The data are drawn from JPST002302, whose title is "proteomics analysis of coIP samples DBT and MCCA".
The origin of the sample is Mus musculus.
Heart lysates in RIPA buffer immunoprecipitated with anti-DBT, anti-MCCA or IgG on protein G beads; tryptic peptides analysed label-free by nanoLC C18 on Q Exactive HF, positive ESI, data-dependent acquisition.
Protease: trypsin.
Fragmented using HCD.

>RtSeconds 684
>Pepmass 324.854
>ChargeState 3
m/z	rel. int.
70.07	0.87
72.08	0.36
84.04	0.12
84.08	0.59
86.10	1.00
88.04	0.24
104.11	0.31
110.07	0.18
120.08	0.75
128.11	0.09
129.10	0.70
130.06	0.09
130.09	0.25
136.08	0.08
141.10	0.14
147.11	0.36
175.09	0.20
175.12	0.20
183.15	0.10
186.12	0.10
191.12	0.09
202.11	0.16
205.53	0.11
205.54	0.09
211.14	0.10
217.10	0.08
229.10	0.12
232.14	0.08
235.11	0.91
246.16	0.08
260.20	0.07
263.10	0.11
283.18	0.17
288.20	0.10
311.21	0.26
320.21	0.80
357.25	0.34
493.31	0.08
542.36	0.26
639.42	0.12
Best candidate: DFAPGKPLK
Probability: 0.99
Modifications: none; Calculated mass: 971.5440 Da; Matched intensity: 73%; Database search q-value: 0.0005; Source protein: Aconitate hydratase, mitochondrial (Aco2, Q99KI0); Taxon: Mus musculus; Observed mass: 971.540 Da; Residues the ladder does not order: D1-F2, G5-K6
Ion assignments:
| m/z | ion |
|---|---|
| 70.07 | imm. P |
| 84.08 | imm. K-NH3 |
| 86.10 | imm. L/I |
| 88.04 | a1 |
| 120.08 | imm. F |
| 129.10 | y1-H2O |
| 130.09 | y1-NH3 |
| 147.11 | y1 |
| 183.15 | internal PL-CO |
| 186.12 | internal GK |
| 211.14 | internal PL |
| 235.11 | a2 |
| 260.20 | y2 |
| 263.10 | b2 |
| 283.18 | internal PGK |
| 320.21 | y6++ |
| 357.25 | y3 |
| 493.31 | internal PGKPL |
| 542.36 | y5 |
| 639.42 | y6 |